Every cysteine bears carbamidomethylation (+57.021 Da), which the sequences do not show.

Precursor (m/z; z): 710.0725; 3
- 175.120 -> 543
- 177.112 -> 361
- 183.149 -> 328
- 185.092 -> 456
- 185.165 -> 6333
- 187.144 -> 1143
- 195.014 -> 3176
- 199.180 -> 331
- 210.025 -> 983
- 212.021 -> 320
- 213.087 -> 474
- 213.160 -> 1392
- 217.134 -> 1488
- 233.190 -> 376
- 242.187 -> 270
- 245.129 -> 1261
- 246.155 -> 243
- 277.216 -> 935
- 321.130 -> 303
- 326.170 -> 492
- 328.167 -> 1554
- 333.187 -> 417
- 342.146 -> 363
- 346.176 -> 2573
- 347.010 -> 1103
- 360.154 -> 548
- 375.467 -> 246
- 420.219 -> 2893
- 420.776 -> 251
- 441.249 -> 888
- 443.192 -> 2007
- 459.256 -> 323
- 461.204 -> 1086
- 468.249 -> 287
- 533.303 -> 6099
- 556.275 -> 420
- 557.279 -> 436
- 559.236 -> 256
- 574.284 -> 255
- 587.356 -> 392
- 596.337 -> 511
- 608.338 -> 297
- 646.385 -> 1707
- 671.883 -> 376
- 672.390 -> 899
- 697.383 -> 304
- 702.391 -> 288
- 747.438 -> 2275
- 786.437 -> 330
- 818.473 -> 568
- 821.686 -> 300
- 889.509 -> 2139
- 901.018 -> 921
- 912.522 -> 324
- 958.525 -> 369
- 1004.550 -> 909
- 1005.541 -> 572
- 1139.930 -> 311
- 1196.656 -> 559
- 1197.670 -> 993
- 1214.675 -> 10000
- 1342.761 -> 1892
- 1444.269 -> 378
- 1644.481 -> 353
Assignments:
  175.120 y1
  246.155 y2
  333.187 y3
  420.219 y4
  533.303 y5
  646.385 y6
  747.438 y7
  818.473 y8
  889.509 y9
  1004.550 y10
  1214.675 y12
  1342.761 y13
  671.883 y13^2+
  901.018 y17^2+
  958.525 y18^2+
  213.160 b2
  786.437 b7
  1196.656 y12-H2O
  185.165 a2
  185.092 internal DP-CO
  213.087 internal DP
  217.134 internal PF-CO
  242.187 internal IK
  245.129 internal PF
  326.170 internal IDP
  328.167 internal PFT-H2O
  346.176 internal PFT
  360.154 internal DPF
  459.256 internal PFTI
  461.204 internal DPFT
  587.356 internal PFTIK
Proposed sequence: VIDPFTIKPLDAATILSSAR (0.99)
Calculated monoisotopic mass: 2127.1940 Da; Intensity explained: 71%; Bonds covered: 14 of 19; Protein match: Transketolase (TKT, B5X4R7); Organism: Salmo salar; Order not shown by the fragments: V1-I2, P4-I7, P9-L10

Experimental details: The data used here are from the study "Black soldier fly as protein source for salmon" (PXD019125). Taxonomy: Salmo salar. The sample: material: skin mucus; time: 7 weeks of feeding. The peptides come from proteins digested with trypsin. Fragmentation: HCD; instrument: Q Exactive.